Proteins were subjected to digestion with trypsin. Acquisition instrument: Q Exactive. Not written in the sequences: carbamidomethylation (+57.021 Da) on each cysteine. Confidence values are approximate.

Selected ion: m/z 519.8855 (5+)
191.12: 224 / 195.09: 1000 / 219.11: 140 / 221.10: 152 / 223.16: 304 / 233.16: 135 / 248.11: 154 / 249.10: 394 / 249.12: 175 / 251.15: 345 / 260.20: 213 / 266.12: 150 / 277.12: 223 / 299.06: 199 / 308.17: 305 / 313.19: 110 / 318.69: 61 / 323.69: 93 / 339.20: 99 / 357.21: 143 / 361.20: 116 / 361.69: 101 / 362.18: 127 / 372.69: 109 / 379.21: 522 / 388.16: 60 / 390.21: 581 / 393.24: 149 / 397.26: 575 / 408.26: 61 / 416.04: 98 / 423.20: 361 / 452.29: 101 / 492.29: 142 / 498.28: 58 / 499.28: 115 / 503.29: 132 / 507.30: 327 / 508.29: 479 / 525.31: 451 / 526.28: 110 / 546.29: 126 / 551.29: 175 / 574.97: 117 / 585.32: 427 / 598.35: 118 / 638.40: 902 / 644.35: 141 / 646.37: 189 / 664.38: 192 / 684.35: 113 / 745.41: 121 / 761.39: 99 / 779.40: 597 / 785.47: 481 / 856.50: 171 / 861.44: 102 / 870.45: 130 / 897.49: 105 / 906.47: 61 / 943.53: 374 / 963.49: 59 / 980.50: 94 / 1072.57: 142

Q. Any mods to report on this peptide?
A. None to report.

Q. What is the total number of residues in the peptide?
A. 23 residues in total.

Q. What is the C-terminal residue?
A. Lysine (K).

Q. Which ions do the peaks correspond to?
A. 260.20: y2, 397.26: y3, 525.31: y4, 638.40: y5, 785.47: y6, 393.24: y6^2+, 856.50: y7, 943.53: y8, 1072.57: y9, 195.09: b2, 308.17: b3, 423.20: b4, 551.29: b5, 664.38: b6, 779.40: b7, 390.21: b7^2+, 963.49: b9, 546.29: b10^2+, 870.45: b16^2+, 507.30: y4-H2O, 508.29: y4-NH3, 646.37: b6-H2O, 323.69: b6-H2O^2+, 761.39: b7-H2O, 644.35: b12-H2O^2+, 861.44: b16-H2O^2+, 191.12: internal AF-CO, 219.11: internal AF, 223.16: internal HL-CO, 249.12: internal FE-CO, 251.15: internal HL, 266.12: internal QH, 277.12: internal FE, 313.19: internal PSK, 357.21: internal LDK, 379.21: internal LQH, 492.29: internal LQHI, 526.28: internal FLQH

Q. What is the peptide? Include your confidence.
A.
1) GHLDKLDPSKITAFESAFLQHIK (confident, 99%)

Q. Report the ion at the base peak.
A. m/z 195.09 = b2; the first 2 residues (GH), charge 1+.

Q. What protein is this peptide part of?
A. ATP synthase subunit alpha (MEDL_55948, A0A8S3UNN8), residues 493 to 515 (not unique: other genes encoding it, 1).